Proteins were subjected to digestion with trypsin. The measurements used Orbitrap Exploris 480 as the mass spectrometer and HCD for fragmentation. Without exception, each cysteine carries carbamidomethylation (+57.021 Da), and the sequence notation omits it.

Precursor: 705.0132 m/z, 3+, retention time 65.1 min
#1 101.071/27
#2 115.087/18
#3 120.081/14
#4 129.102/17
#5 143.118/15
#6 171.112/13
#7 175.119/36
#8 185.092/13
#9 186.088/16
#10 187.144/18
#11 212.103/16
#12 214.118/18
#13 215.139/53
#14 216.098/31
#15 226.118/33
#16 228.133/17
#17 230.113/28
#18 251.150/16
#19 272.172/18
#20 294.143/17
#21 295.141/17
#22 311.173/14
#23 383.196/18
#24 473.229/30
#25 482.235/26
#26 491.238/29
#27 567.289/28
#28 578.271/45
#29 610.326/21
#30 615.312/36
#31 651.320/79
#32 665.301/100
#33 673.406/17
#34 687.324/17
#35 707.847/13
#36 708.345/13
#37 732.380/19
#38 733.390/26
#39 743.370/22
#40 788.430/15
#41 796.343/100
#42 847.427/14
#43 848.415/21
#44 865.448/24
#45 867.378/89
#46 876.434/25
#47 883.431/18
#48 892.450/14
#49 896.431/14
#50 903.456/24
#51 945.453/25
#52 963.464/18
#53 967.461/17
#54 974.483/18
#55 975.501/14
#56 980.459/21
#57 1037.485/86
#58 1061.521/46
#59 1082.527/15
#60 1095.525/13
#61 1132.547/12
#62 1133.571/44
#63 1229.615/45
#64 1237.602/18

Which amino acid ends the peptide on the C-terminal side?
R, that is, arginine.

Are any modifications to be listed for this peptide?
No reportable modification.

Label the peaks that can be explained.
{"y1": 175.119, "y4": 491.238, "y5": 578.271, "y6": 665.301, "y7": 796.343, "y8": 867.378, "y9": 980.459, "y10": 1037.485, "y12": 1237.602, "b2": 251.150, "b6": 651.320, "b8": 876.434, "b9": 963.464, "b9^2": 482.235, "b11": 1133.571, "b11^2": 567.289, "y11-H2O": 1132.547, "b9-H2O": 945.453, "b9-H2O^2": 473.229, "b12-NH3": 1229.615, "b12-NH3^2": 615.312, "internal IG-CO": 143.118, "internal IG": 171.112, "internal TN": 216.098, "internal QP": 226.118, "imm(Q)": 101.071}

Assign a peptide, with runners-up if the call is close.
IHGTNQPQSIGLAMSSGCVR
Estimated confidence: confident